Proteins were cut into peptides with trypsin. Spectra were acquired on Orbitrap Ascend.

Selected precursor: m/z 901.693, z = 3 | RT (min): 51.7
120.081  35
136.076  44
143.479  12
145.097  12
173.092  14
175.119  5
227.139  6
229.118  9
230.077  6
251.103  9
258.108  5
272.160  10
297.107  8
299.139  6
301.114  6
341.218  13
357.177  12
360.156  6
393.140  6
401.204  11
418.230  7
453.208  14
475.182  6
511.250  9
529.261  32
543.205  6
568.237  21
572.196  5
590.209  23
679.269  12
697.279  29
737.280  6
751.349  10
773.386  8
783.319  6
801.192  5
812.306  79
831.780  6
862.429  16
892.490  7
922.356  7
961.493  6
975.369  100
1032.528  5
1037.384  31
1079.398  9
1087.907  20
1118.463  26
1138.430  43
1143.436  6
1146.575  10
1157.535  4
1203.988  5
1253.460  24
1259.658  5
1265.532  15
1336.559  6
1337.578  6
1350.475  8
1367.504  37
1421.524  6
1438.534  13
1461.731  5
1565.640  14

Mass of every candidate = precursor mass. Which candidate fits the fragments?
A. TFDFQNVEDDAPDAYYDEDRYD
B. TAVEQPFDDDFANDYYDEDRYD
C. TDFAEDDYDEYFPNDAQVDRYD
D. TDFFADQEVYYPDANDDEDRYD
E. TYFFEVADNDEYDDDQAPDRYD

B fits best.

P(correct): 99%
Fragment matches: y2 = 297.107 | y3 = 453.208 | y4 = 568.237 | y5 = 697.279 | y6 = 812.306 | y7 = 975.369 | y8 = 1138.430 | y9 = 1253.460 | y10 = 1367.504 | y11 = 1438.534 | y17^2 = 1087.907 | b2 = 173.092 | b3 = 272.160 | b4 = 401.204 | b5 = 529.261 | b7 = 773.386 | b10 = 1118.463 | b11 = 1265.532 | b12 = 1336.559 | b14 = 1565.640 | b20^2 = 1203.988 | y5-H2O = 679.269 | y10-NH3 = 1350.475 | y11-NH3 = 1421.524 | y17-NH3^2 = 1079.398 | b5-H2O = 511.250 | a2 = 145.097 | internal-VE = 229.118 | internal-ND = 230.077 | internal-EQ = 258.108 | internal-AND = 301.114 | internal-VEQ = 357.177 | internal-PFD = 360.156 | internal-NDY = 393.140 | internal-PFDD = 475.182 | internal-PFDDD = 590.209 | internal-PFDDDF = 737.280 | imm F = 120.081 | imm Y = 136.076